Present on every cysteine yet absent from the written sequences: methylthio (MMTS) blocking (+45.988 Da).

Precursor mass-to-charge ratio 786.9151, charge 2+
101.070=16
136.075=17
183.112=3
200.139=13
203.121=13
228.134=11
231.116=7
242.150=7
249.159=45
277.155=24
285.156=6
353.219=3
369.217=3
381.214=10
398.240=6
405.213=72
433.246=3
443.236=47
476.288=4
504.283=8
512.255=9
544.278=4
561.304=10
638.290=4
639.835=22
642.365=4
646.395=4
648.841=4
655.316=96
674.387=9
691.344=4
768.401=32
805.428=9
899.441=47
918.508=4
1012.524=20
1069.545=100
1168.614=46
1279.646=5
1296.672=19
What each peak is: 443.236 y4; 655.316 y6; 768.401 y7; 899.441 y8; 1012.524 y9; 1069.545 y10; 1168.614 y11; 1296.672 y12; 648.841 y12++; 277.155 b2; 405.213 b3; 504.283 b4; 561.304 b5; 674.387 b6; 805.428 b7; 918.508 b8; 638.290 y6-NH3; 1279.646 y12-NH3; 639.835 y12-H2O++; 544.278 b5-NH3; 249.159 a2; 476.288 a4; 646.395 a6; 200.139 internal-QV-CO; 228.134 internal-QV; 242.150 internal-IQ; 285.156 internal-QVG; 398.240 internal-IQVG; 101.070 imm Q; 136.075 imm Y
Call: YIQVGLMIPDGPNR (prob. 0.99)
PTMs: none; Theoretical neutral mass: 1571.8130 Da; Mass error: +1.7 ppm; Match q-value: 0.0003; Source protein: C-type lectin domain-containing protein (HPBE_LOCUS14505, A0A3P7ZD72); Taxon: Heligmosomoides polygyrus; Measured neutral mass: 1571.816 Da; Residues the ladder does not order: Y1-I2, P9-D10, G11-R14

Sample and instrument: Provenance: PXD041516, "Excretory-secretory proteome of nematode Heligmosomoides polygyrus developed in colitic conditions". The sample analysed here came from Heligmosomoides polygyrus bakeri. Experimental condition: material: excretory-secretory products; time: L4 stage (6 days post infection). Digestion protease: trypsin. Acquisition was done on LTQ Orbitrap Elite.